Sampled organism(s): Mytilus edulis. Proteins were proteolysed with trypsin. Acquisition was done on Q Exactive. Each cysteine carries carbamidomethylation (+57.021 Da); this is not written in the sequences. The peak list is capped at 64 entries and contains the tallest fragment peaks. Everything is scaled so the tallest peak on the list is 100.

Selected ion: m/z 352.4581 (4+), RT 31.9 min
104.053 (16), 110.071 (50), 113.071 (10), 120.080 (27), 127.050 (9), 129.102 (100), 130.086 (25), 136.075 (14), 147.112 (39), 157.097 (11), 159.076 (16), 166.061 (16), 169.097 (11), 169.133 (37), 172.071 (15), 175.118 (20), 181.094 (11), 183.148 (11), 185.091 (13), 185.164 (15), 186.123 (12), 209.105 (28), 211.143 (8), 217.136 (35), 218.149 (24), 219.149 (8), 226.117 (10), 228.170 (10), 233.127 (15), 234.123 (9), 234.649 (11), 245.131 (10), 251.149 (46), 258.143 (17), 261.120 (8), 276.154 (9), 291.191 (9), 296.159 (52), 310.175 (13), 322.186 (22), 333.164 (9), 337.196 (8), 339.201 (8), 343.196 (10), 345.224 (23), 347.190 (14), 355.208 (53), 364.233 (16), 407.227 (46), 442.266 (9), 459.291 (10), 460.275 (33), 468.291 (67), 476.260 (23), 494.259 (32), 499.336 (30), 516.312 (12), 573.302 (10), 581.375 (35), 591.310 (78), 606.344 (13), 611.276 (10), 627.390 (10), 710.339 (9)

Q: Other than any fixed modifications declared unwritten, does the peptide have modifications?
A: Negative.

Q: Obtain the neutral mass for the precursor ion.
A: The expression (m/z − 1.00728) × 4 evaluates to 1405.803 Da.

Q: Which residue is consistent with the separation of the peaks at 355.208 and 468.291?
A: It works out to 113.083, which fits leucine or isoleucine (L/I) (residue mass 113.084).

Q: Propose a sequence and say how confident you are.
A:
#1 VKVDNGNVIIHAK - firm

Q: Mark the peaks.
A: y1 (147.112); y2 (218.149); y3 (355.208); y4 (468.291); y4^2 (234.649); y5 (581.375); y5^2 (291.191); b2 (228.170); b4 (442.266); y1-H2O (129.102); y1-NH3 (130.086); y3-H2O (337.196); b2-NH3 (211.143); b7-NH3 (710.339); int. IHA (322.186); int. KVD (343.196); int. IIH (364.233); imm H (110.071)

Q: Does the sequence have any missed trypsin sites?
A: 1 missed, following K2.

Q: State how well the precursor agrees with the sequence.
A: Expected m/z 352.4583; deviation -0.6 ppm.

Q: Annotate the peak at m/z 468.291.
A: The annotation at m/z 468.291 is y4, which stands for the last 4 residues (IHAK), charge 1+.

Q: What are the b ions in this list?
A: b2 and b4.